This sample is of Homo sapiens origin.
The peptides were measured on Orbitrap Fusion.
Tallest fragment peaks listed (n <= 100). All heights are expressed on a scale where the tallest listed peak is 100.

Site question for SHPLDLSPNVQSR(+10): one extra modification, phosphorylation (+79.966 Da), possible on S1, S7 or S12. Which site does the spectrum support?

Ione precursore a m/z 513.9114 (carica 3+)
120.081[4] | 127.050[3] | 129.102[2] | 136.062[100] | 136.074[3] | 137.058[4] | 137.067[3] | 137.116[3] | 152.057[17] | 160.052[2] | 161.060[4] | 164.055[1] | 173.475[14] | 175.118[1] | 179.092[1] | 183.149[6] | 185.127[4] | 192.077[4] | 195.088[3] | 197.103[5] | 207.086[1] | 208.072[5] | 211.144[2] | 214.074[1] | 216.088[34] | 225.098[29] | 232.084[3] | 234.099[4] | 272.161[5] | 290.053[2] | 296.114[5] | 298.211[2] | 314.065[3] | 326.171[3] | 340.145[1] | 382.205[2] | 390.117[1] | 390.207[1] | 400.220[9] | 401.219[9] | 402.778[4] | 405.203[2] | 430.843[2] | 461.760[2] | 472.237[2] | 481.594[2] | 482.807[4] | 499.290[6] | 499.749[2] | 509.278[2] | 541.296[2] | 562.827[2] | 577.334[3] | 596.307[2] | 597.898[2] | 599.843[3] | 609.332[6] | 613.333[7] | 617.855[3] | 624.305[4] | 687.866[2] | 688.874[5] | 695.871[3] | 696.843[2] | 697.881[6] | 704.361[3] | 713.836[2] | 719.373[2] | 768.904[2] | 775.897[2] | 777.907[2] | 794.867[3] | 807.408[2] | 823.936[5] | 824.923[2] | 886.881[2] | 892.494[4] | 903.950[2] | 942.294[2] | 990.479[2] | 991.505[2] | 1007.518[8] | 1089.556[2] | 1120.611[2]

S7, not S12, is consistent with y3 at 400.220, y4 at 499.290 and y5 at 613.333. The assignment to S7 agrees with b2 at 225.098 and y8 at 990.479, while the assignment to S1 does not. Site: S7. Peptide: SHPLDLS(ph)PNVQSR(+10).

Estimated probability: 99%
What each peak is:
| m/z | ion |
|---|---|
| 185.127 | y1 |
| 197.103 | a2 |
| 207.086 | b2-18 |
| 225.098 | b2 |
| 272.161 | y2 |
| 326.171 | internal PLD |
| 382.205 | y3-18 |
| 390.207 | y7-98^2 |
| 400.220 | y3 |
| 472.237 | b9-98^2 |
| 499.290 | y4 |
| 596.307 | y5-17 |
| 609.332 | y11-98^2 |
| 613.333 | y5 |
| 892.494 | y8-98 |
| 990.479 | y8 |
| 1007.518 | y9-98 |
| 1120.611 | y10-98 |